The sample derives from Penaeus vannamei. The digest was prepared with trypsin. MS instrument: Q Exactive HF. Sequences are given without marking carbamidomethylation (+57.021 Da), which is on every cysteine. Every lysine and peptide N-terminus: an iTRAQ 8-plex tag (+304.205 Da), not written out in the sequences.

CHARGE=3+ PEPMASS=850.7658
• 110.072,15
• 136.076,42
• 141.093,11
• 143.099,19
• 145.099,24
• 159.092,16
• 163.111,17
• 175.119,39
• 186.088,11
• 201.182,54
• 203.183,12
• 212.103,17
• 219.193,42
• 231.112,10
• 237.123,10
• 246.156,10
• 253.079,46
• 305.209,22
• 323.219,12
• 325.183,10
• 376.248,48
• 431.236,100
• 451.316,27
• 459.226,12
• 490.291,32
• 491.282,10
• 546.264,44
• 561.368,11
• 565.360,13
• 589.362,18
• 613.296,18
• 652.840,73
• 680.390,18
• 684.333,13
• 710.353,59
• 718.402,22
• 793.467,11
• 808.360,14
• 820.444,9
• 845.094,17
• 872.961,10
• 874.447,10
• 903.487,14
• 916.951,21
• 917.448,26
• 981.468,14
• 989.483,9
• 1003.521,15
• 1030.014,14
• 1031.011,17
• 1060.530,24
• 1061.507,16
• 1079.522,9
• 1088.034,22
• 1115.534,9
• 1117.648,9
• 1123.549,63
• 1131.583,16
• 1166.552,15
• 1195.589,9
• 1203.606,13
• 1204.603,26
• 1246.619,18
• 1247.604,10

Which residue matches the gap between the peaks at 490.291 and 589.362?
Gap 99.071: valine (V), residue mass 99.068.

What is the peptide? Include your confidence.
1. ANVEGQLDDLLNRFDDANAR (0.99)

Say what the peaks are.
175.119 (y1), 186.088 (int GQ), 246.156 (y2), 376.248 (b1), 431.236 (y4), 490.291 (b2), 546.264 (y5), 561.368 (a3), 589.362 (b3), 652.840 (y11 2+), 710.353 (y12 2+), 718.402 (b4), 808.360 (y7), 845.094 (prec-NH3 3+), 903.487 (b6), 916.951 (y16 2+), 917.448 (y16 2+ isotope), 981.468 (y17 2+), 1031.011 (y18 2+), 1060.530 (b16 2+), 1079.522 (y19-NH3 2+), 1088.034 (y19 2+), 1131.583 (b8), 1246.619 (b9)

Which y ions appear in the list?
y1, y2, y4, y5, y7, y11, y12, y16, y17, y18 and y19.

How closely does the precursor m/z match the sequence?
The calculated m/z is 850.7665, so the error is -0.8 ppm.

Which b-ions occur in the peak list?
b1, b2, b3, b4, b6, b8, b9 and b16.